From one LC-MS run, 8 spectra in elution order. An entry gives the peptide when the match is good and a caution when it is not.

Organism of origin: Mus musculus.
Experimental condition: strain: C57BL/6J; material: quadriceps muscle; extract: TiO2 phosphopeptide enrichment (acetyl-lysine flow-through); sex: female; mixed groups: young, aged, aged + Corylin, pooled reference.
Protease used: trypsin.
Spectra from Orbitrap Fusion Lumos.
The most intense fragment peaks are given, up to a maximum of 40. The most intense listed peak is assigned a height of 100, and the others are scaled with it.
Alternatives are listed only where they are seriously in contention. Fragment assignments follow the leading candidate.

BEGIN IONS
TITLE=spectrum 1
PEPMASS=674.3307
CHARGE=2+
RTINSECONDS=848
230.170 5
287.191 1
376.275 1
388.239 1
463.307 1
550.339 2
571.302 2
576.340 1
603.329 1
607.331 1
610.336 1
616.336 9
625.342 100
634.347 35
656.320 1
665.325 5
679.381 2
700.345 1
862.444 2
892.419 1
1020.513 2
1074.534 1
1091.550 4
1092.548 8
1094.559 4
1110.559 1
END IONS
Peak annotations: 230.170 = tag ion, 287.191 = b1, 376.275 = y1, 388.239 = b2, 463.307 = y2, 550.339 = y3, 571.302 = b5-98, 625.342 = precursor-98^2, 665.325 = precursor-18^2, 679.381 = y4, 700.345 = b6-98, 862.444 = y7-98
Putative IDs:
1. (tmt)-GTGGS(ph)ESSK(tmt): 98%

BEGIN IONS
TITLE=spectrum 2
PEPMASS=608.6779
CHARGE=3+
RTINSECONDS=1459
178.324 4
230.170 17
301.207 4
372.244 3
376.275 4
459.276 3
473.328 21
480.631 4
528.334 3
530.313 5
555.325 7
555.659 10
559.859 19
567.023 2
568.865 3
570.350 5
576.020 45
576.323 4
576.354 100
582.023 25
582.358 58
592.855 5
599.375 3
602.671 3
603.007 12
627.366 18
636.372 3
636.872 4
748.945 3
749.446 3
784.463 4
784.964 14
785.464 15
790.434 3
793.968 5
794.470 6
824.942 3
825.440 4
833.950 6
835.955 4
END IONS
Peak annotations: 230.170 = tag ion, 301.207 = b1, 372.244 = b2, 376.275 = y1, 459.276 = b3, 473.328 = y2, 528.334 = b7^2, 530.313 = b4, 576.020 = precursor-98^3, 592.855 = b8^2, 599.375 = a5, 602.671 = precursor-18^3, 603.007 = precursor-17^3, 627.366 = b5
Putative IDs:
1. (tmt)-AASAPAK(tmt)ES(ph)PK(tmt): 99%
Protein match: Treacle protein (Tcof1, O08784)

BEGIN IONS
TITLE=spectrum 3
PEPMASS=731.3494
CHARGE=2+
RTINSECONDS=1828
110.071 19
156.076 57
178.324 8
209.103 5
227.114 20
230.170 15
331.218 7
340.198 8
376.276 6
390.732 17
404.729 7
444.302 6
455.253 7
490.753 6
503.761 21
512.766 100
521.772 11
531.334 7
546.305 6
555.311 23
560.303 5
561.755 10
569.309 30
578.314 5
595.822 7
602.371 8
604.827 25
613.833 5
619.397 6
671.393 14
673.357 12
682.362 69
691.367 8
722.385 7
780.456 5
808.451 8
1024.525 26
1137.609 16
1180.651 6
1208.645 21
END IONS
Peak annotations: 110.071 = immonium H, 156.076 = y1, 209.103 = y2-18, 227.114 = y2, 230.170 = tag ion, 331.218 = b1, 340.198 = y3, 404.729 = b6-98^2, 444.302 = b2, 455.253 = b7-98^2, 512.766 = b8-98^2, 531.334 = b3, 561.755 = b8^2, 569.309 = b9-98^2, 602.371 = b4, 604.827 = b10-98^2, 671.393 = b5-98, 682.362 = precursor-98^2, 808.451 = b6-98, 1024.525 = b8-98, 1137.609 = b9-98, 1208.645 = b10-98
Putative IDs:
1. (tmt)-TLSAS(ph)HTDLAH: 95%
Protein match: Kinesin light chain (Klc1, A0A5F8MPZ2)

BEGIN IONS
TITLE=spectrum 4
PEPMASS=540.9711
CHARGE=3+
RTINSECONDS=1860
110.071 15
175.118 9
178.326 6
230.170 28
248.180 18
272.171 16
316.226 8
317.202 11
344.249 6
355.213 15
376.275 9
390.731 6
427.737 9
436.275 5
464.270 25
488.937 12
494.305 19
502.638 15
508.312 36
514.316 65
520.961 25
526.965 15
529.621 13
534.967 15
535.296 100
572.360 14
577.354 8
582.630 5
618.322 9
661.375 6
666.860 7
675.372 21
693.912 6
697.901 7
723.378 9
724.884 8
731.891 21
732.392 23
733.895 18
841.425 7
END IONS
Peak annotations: 175.118 = y1, 230.170 = tag ion, 272.171 = y2, 508.312 = precursor-98^3, 534.967 = precursor-18^3, 535.296 = precursor-17^3, 618.322 = y7^2, 666.860 = b6-17^2, 675.372 = b6^2
Putative IDs:
1. (tmt)-RYSY(ph)LK(tmt)PR: 50%
2. (tmt)-RY(ph)SYLK(tmt)PR: 40%
The site of the modification is ambiguous.
Protein match: ATP synthase F(0) complex subunit e, mitochondrial (Atp5me, Q06185)

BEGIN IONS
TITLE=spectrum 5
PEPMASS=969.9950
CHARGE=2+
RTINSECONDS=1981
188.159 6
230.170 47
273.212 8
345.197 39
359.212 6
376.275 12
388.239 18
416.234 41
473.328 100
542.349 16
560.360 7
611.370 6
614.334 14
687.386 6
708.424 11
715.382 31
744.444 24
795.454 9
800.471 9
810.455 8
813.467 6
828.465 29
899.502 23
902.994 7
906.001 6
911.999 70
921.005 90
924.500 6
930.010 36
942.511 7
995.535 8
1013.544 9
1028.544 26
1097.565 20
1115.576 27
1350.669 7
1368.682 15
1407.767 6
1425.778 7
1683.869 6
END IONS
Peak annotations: 230.170 = tag ion, 345.197 = b1, 376.275 = y1, 388.239 = a2, 416.234 = b2, 473.328 = y2, 542.349 = y3-18, 560.360 = y3, 614.334 = b4, 687.386 = a5, 715.382 = b5, 744.444 = y5, 800.471 = a6, 810.455 = b6-18, 813.467 = y6-98, 828.465 = b6, 899.502 = b7, 921.005 = precursor-98^2, 942.511 = y7-98, 1013.544 = y8-98, 1028.544 = b8, 1097.565 = b9-98, 1368.682 = b12-98, 1425.778 = y12-98
Putative IDs:
1. (tmt)-DAPTTLAES(ph)PSSPK(tmt): 70%
2. (tmt)-DAPTTLAESPS(ph)SPK(tmt): 15%
3. (tmt)-DAPTTLAESPSS(ph)PK(tmt): 10%
The site of the modification is ambiguous.
Protein match: Nascent polypeptide-associated complex subunit alpha, muscle-specific form (Naca, P70670)

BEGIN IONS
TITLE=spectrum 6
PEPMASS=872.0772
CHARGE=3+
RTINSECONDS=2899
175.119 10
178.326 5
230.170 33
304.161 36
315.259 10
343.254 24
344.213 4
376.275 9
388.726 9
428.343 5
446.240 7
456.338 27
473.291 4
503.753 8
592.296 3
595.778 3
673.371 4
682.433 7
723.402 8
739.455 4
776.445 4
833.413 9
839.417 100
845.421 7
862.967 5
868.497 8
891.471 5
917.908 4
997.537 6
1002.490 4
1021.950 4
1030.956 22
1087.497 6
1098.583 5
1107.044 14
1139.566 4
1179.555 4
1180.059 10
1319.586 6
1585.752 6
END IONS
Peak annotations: 175.119 = y1, 230.170 = tag ion, 304.161 = y2, 315.259 = a1, 343.254 = b1, 388.726 = y4^2, 428.343 = a2, 446.240 = y5^2, 456.338 = b2, 473.291 = internal-DK(tmt), 503.753 = y6^2, 595.778 = y8-98^2, 682.433 = b4, 739.455 = b5, 776.445 = y4, 839.417 = precursor-98^3, 868.497 = b6, 891.471 = y5, 917.908 = y14-98^2, 997.537 = b7, 1030.956 = y16-98^2, 1087.497 = y17-98^2, 1098.583 = b8, 1107.044 = b16-98^2, 1319.586 = y9-98
Putative IDs:
1. (tmt)-LLPEGEETVES(ph)DDDK(tmt)DER: 99%
Protein match: UPF0690 protein C1orf52 homolog (Q9CWU4)

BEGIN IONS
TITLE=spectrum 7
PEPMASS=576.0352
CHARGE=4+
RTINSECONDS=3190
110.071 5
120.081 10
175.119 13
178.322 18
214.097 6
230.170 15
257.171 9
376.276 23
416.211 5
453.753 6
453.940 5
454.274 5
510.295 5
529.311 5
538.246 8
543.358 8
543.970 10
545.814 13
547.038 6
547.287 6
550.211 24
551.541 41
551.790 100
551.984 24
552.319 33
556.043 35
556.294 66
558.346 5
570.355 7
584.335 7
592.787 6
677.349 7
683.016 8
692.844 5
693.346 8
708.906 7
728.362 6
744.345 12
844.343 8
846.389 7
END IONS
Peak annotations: 120.081 = immonium F, 175.119 = y1, 230.170 = tag ion, 453.753 = b6^2, 453.940 = b10^3, 454.274 = b10^3 13C, 510.295 = b7^2, 545.814 = b8^2, 550.211 = y4, 551.541 = precursor-98^4, 551.790 = precursor-98^4 13C, 584.335 = b3-17, 592.787 = y10-98^2, 692.844 = y12-98^2, 693.346 = y12-98^2 13C, 728.362 = y13-98^2, 844.343 = y7-98
Putative IDs:
1. (tmt)-RQSFASLALRPQS(ph)PC(mmts)ER: 99%
Protein match: Ankyrin 3, epithelial (Ank3, S4R2S8)

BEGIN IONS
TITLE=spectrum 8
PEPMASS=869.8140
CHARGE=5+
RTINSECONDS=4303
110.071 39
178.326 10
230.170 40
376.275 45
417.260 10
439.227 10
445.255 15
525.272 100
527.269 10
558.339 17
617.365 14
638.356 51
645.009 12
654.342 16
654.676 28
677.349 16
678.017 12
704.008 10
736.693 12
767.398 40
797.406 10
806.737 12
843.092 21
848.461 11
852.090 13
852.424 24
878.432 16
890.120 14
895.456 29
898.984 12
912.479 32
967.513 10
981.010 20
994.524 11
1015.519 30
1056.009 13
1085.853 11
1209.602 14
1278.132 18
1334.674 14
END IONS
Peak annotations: 110.071 = immonium H, 230.170 = tag ion, 376.275 = y1, 439.227 = y5-18^2, 445.255 = internal-PPLH, 525.272 = y2, 558.339 = internal-PPLHI, 638.356 = y3, 654.342 = b12^3, 654.676 = b12^3 13C, 704.008 = b13^3, 767.398 = y4, 852.090 = b17^3, 852.424 = b17^3 13C, 878.432 = y5-17, 895.456 = y5, 912.479 = b11^2, 981.010 = b12^2, 994.524 = y6
Putative IDs:
1. (tmt)-RESEK(tmt)ENYLSEHC(mmts)PPLHIPGSM(ox)S(ph)EVQELC(mmts)K(tmt): 45%
2. (tmt)-RESEK(tmt)ENYLSEHC(mmts)PPLHIPGS(ph)M(ox)SEVQELC(mmts)K(tmt): 45%
The site of the modification is ambiguous.
Protein match: Troponin I, fast skeletal muscle (Tnni2, P13412)